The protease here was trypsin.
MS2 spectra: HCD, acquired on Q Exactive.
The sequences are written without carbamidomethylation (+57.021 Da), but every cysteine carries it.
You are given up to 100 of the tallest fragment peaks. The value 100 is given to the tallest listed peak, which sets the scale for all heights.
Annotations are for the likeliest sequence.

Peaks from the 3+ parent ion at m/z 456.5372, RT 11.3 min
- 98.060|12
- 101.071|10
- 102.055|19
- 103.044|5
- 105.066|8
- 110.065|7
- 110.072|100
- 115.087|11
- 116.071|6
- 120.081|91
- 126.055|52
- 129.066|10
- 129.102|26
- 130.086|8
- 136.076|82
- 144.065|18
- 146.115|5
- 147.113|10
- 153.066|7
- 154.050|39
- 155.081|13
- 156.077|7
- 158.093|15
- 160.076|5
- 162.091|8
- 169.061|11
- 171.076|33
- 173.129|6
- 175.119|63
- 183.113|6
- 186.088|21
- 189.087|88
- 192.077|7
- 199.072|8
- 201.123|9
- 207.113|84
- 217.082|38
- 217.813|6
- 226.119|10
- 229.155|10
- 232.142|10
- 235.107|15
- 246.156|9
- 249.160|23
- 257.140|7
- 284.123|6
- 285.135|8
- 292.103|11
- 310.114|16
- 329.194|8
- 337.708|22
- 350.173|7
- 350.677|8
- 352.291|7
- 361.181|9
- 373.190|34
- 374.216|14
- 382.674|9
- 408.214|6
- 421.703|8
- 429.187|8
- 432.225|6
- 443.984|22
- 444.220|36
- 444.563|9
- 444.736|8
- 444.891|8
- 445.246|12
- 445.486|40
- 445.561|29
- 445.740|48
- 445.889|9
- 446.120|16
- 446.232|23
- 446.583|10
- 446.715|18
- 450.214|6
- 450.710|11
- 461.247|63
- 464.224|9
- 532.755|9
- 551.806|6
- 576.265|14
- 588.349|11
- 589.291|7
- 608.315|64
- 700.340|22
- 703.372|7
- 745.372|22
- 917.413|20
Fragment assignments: 175.119 = y(1) +R; 246.156 = y(2) +A; 374.216 = y(3) +Q; 461.247 = y(4) +S; 608.315 = y(5) +F; 745.372 = y(6) +H; 373.190 = y(6)++; 917.413 = y(8) +GD; 532.755 = y(9)++ +F; 576.265 = y(10)++ +S; 217.082 = b(2) +SE; 158.093 = y(1)-NH3; 444.220 = y(4)-NH3; 421.703 = y(7)-H2O++; 450.214 = y(8)-H2O++; 199.072 = b(2)-H2O; 189.087 = a(2); 310.114 = internal GDH; 101.071 = Imm-Q; 102.055 = Imm-E; 110.072 = Imm-H; 120.081 = Imm-F
Proposed sequence: SESFGDHFSQAR [very strong, 99%]
Mods: none | Chemical formula: C58H82N18O21 | Share of listed intensity explained: 42% | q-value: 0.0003 | Residues whose order the peaks leave open: S1-E2, G5-D6